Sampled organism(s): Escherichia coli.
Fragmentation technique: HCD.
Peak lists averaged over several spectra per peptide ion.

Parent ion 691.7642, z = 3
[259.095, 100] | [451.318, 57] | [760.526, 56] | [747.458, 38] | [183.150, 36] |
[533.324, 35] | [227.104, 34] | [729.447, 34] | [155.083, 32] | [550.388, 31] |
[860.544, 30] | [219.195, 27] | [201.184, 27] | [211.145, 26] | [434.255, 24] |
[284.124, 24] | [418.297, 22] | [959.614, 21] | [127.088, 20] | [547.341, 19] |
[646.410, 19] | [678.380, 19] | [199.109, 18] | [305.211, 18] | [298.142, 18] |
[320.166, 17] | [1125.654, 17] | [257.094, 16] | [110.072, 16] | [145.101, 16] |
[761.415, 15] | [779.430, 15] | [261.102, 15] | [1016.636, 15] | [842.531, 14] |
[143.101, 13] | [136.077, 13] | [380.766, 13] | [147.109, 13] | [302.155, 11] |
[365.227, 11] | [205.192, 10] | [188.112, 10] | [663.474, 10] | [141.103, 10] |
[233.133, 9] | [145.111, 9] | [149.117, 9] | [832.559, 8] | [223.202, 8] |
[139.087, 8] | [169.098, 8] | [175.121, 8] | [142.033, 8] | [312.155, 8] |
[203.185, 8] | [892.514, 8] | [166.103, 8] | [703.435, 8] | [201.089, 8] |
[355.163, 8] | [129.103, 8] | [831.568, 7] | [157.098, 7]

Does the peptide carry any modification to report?
Yes. Modification(s): an iTRAQ 8-plex tag on the N-terminus and an iTRAQ 8-plex tag on K14.

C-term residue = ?
K = lysine.

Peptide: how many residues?
The peptide is 14 residues long.

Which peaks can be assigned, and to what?
451.32 = y1 +K[+304.2054]; 550.39 = y2 +V; 663.47 = y3 +L; 760.53 = y4 +P; 380.77 = y4++; 831.57 = y5 +A; 418.30 = b1 +[+304.2054]-I; 533.32 = b2 +D; 646.41 = b3 +L; 747.46 = b4 +T; 860.54 = b5 +I; 959.61 = b6 +V; 1016.64 = b7 +G; 729.45 = b4-H2O; 842.53 = b5-H2O; 832.56 = a5; 284.12 = int. GPE; 298.14 = int. PEA; 355.16 = int. GPEA; 305.21 = cleaved tag

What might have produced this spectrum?
[+304.2054]-IDLTIVGPEAPLVK[+304.2054]
ID confidence: 99%

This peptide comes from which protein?
Phosphoribosylamine--glycine ligase (purD, P15640), residues 65 to 78.

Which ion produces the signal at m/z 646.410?
It is b3 at m/z 646.410: the first 3 residues (IDL), charge 1+.

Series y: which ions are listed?
y1, y2, y3, y4 and y5.

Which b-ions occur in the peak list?
b1, b2, b3, b4, b5, b6 and b7.